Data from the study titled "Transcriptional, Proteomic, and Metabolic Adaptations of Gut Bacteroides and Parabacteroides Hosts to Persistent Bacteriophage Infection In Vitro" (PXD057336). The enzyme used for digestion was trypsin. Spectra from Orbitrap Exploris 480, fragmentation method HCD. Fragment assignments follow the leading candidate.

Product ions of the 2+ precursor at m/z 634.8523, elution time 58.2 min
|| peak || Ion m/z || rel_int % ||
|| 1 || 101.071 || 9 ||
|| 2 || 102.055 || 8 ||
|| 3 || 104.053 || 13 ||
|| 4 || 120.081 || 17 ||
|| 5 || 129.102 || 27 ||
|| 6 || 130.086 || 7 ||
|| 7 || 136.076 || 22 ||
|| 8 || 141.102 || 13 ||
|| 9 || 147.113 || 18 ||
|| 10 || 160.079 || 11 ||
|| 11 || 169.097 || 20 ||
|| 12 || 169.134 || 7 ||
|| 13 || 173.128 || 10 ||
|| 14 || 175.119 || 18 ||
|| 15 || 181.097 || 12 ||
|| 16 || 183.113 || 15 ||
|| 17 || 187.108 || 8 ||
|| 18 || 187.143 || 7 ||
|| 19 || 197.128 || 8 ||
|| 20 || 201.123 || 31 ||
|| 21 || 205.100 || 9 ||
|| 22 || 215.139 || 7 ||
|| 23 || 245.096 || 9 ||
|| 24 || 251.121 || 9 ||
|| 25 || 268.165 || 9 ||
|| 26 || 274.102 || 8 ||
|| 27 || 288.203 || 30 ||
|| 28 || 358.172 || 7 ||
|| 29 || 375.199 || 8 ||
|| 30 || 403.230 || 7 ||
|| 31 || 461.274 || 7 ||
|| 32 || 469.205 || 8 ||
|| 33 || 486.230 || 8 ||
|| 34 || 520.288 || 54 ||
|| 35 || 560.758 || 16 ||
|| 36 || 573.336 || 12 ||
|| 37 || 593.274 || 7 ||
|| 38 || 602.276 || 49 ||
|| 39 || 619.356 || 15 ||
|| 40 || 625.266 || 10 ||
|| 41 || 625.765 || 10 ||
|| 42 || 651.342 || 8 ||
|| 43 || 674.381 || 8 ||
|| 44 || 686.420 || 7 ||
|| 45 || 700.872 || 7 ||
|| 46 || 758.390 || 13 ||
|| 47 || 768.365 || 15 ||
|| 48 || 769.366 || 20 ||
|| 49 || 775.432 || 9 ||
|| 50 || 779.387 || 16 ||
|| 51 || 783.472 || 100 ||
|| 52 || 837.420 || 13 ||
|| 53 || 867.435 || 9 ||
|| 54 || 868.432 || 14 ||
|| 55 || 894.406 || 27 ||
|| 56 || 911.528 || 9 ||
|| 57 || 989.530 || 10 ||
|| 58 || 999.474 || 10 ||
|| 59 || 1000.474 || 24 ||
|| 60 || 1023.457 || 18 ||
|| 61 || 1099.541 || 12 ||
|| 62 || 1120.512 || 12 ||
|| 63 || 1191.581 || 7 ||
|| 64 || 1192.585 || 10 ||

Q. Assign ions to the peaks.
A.
101.071,Q immonium
129.102,a2
175.119,y1
288.203,y2
358.172,b4
403.230,y3
469.205,b5-NH3
486.230,b5
573.336,y5
686.420,y6
783.472,y7
911.528,y8

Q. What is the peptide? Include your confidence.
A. VGSNQPIAVDIR (prob. 0.95)